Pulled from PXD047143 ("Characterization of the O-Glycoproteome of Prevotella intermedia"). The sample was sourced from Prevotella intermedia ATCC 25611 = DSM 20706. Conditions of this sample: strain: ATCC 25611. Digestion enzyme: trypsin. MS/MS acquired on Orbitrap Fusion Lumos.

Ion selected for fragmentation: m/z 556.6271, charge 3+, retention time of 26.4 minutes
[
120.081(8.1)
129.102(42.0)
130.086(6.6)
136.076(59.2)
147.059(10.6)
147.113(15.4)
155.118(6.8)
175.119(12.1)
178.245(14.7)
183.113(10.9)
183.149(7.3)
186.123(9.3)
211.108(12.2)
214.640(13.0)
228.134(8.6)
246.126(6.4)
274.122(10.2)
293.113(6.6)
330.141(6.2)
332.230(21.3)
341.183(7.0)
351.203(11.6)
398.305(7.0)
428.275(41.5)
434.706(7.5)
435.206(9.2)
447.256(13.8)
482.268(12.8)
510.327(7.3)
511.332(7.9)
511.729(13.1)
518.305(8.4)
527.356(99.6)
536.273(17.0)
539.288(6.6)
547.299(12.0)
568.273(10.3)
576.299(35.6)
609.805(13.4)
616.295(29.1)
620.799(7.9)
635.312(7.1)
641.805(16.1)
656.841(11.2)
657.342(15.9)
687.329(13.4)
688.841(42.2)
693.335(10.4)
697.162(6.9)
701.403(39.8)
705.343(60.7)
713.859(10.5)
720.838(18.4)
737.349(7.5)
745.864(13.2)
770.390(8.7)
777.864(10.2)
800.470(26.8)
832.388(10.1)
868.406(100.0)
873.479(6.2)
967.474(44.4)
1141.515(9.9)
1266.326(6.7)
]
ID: unidentified
Neutral mass: 1666.859 Da